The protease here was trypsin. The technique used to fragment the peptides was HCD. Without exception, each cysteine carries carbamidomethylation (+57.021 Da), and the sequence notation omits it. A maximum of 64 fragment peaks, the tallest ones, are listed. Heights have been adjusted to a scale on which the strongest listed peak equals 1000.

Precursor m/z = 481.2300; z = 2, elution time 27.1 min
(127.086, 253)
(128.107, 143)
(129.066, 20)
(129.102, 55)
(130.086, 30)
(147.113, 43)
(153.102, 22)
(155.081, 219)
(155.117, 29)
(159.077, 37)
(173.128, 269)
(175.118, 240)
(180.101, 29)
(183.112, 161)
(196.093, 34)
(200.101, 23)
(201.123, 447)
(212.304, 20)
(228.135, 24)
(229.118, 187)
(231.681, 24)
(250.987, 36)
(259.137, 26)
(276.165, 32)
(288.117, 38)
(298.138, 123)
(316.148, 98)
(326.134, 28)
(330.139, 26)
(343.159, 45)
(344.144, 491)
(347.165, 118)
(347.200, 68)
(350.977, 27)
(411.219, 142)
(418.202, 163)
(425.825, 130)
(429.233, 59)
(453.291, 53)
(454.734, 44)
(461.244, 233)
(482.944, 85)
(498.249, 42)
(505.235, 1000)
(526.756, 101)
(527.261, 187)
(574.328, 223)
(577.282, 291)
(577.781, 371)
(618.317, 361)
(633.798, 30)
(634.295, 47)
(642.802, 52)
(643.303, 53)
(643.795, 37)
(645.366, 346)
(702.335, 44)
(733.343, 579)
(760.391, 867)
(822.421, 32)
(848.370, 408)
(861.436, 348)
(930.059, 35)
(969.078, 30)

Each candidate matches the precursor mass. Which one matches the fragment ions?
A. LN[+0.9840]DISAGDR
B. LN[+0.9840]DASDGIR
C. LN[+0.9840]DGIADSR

A; LN[+0.9840]DISAGDR.

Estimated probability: 99%
Labelled peaks: 175.118 y1; 347.165 y3; 418.202 y4; 505.235 y5; 618.317 y6; 733.343 y7; 848.370 y8; 229.118 b2; 344.144 b3; 330.139 y3-NH3; 326.134 b3-H2O; 201.123 a2; 316.148 a3; 129.066 int AG; 159.077 int SA